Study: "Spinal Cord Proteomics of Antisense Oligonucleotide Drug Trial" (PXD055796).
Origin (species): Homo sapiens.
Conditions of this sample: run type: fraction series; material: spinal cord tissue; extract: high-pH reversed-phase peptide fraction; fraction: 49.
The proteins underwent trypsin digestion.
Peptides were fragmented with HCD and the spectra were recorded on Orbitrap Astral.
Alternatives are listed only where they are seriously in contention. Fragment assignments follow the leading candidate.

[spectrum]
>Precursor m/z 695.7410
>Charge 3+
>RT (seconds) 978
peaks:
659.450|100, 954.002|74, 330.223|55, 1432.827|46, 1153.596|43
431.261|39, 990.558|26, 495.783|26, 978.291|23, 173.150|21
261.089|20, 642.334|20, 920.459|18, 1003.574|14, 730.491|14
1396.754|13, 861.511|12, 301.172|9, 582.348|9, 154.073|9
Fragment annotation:
- b3, 659.450
- b4, 730.491
- b5, 861.511
- b6, 990.558
Candidate peptides:
1. [TMTpro]-LQLAMEMVGFLPK[TMTpro], probability 0.90
PTMs: a TMTpro tag on the N-terminus and a TMTpro tag on K13
Chemical formula: C84[13C]14H163N17[15N]4O23S2
Share of listed intensity explained: 26%
From protein: Unconventional myosin-IXa (MYO9A, B2RTY4)
Residues the ladder does not order: L1-L3, M7-K13